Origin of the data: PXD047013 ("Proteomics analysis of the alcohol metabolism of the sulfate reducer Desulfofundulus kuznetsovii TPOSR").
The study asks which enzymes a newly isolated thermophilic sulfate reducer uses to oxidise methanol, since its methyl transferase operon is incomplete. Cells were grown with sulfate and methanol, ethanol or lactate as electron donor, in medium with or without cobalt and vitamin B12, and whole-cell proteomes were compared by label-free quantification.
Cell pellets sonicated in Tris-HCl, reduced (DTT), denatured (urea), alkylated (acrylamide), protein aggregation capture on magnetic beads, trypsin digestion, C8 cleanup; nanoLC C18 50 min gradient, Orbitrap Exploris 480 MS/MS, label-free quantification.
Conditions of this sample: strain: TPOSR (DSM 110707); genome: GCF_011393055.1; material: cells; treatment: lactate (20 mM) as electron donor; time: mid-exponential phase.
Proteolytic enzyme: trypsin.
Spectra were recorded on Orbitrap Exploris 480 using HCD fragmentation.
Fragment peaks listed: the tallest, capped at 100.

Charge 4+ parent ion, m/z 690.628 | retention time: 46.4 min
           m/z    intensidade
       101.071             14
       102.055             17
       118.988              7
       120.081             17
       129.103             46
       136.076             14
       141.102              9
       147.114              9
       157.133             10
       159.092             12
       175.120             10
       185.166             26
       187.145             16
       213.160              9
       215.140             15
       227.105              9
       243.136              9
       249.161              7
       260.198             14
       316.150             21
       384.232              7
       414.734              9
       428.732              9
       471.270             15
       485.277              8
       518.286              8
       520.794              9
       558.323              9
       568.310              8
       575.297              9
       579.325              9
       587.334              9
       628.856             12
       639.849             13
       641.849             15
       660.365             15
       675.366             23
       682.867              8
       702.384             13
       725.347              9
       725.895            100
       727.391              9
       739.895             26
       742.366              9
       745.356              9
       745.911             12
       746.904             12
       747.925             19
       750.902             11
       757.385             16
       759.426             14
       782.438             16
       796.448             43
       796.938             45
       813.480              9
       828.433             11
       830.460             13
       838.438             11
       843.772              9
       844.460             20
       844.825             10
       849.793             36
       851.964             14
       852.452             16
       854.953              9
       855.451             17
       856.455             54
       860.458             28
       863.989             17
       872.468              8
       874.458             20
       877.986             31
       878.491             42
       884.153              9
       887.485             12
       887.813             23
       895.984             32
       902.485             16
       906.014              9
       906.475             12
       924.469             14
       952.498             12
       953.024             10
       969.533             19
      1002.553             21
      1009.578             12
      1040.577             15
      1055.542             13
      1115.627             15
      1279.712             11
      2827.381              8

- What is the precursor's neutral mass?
  2758.483 Da, which is the difference m/z − 1.00728 multiplied by 4.

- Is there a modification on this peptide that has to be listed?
  The answer is no.

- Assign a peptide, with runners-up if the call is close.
  * VLTRQEELAQLEAYLKDLQEEIK 0.99

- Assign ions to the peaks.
  b7 at 856.455, y1-H2O at 129.103, y13++ at 796.448, y21+++ at 849.793, y15++ at 895.984, y14++ at 860.458, a2 at 185.166, y12++ at 739.895, y11++ at 675.366, y22+++ iso1 at 887.813, y8 at 1002.553, y7 at 874.458, b8 at 969.533, imm(E) at 102.055, b9 at 1040.577, y9 at 1115.627, y6 at 759.426, imm(Q) at 101.071, y2 at 260.198, imm(Y) at 136.076, y14-NH3++ at 851.964, y10++ at 639.849, y22+++ at 887.485, b8-NH3 at 952.498, b7-H2O at 838.438, y9++ at 558.323, b9++ at 520.794, y1 at 147.114, b2 at 213.160, b7++ at 428.732, y4 at 518.286, b8++ at 485.277

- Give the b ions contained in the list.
  b2, b7, b8 and b9.

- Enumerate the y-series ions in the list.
  y1, y2, y4, y6, y7, y8, y9, y10, y11, y12, y13, y14, y15, y21 and y22.

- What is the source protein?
  DUF5320 domain-containing protein (SAMN02745219_02397, A0A1M6IQL8, Desulfofundulus thermosubterraneus), residues 39 to 61.